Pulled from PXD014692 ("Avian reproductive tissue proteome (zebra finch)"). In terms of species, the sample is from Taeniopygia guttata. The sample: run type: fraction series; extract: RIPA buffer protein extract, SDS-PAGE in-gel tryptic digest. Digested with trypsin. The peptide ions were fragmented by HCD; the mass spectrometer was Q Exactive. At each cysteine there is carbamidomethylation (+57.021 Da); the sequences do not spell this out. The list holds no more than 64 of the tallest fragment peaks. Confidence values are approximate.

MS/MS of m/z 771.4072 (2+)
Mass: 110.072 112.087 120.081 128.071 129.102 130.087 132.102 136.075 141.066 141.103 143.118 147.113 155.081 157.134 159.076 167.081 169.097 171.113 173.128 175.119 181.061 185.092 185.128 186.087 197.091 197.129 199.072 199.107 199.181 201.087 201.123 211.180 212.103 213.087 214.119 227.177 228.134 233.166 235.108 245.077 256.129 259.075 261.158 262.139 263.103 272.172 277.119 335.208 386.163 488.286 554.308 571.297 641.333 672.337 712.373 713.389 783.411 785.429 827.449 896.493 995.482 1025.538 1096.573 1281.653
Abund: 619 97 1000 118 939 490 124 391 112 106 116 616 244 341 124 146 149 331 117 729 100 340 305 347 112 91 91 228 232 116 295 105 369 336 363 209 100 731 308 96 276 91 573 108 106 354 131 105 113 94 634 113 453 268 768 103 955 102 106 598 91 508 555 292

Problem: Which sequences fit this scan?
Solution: FLGQAELAASPGQPR 0.99

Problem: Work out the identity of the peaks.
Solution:
- imm R-NH3, 112.087
- imm F, 120.081
- int. AS-H2O, 141.066
- int. LG-CO, 143.118
- int. PG, 155.081
- int. LA-CO, 157.134
- int. AS, 159.076
- int. SP-H2O, 167.081
- int. LG, 171.113
- y(1), 175.119
- int. SP, 185.092
- int. LA, 185.128
- int. GQ, 186.087
- int. AE, 201.087
- a(2), 233.166
- int. ASP, 256.129
- b(2), 261.158
- y(2), 272.172
- int. GQAE, 386.163
- y(5), 554.308
- y(6), 641.333
- y(7), 712.373
- y(8), 783.411
- y(9), 896.493
- y(10), 1025.538
- y(11), 1096.573
- y(13), 1281.653

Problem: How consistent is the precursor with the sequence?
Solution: m/z (calc) = 771.4072; error = 0.0 ppm.

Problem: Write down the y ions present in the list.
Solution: y1, y2, y5, y6, y7, y8, y9, y10, y11 and y13.

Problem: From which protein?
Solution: Calpain 6 (CAPN6, H0Z763), residues 595 to 609.